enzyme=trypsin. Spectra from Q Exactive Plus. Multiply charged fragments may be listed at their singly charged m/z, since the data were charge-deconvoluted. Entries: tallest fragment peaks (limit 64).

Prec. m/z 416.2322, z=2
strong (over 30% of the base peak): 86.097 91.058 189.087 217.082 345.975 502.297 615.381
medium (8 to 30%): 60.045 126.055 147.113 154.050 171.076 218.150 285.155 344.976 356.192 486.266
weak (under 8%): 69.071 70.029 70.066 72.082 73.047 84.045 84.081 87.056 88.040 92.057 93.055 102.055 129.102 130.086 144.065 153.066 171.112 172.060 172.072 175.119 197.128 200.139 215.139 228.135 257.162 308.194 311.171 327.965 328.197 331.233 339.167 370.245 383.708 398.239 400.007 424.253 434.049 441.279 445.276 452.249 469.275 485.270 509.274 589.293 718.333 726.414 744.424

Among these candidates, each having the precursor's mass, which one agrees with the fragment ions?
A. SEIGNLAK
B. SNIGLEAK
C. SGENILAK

A, peptide SEIGNLAK.

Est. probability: 99%
Marked peaks:
m/z 147.11: y1
m/z 218.15: y2
m/z 331.23: y3
m/z 445.28: y4
m/z 502.30: y5
m/z 615.38: y6
m/z 308.19: y6 2+
m/z 744.42: y7
m/z 217.08: b2
m/z 129.10: y1-H2O
m/z 130.09: y1-NH3
m/z 200.14: y2-H2O
m/z 485.27: y5-NH3
m/z 726.41: y7-H2O
m/z 60.05: a1
m/z 189.09: a2
m/z 171.11: int. IG
m/z 172.07: int. GN
m/z 228.14: int. NL
m/z 285.16: int. IGN
m/z 356.19: int. GNLA
m/z 398.24: int. IGNL
m/z 84.05: immonium E-H2O
m/z 84.08: immonium K-NH3
m/z 86.10: immonium L/I
m/z 87.06: immonium N
m/z 102.06: immonium E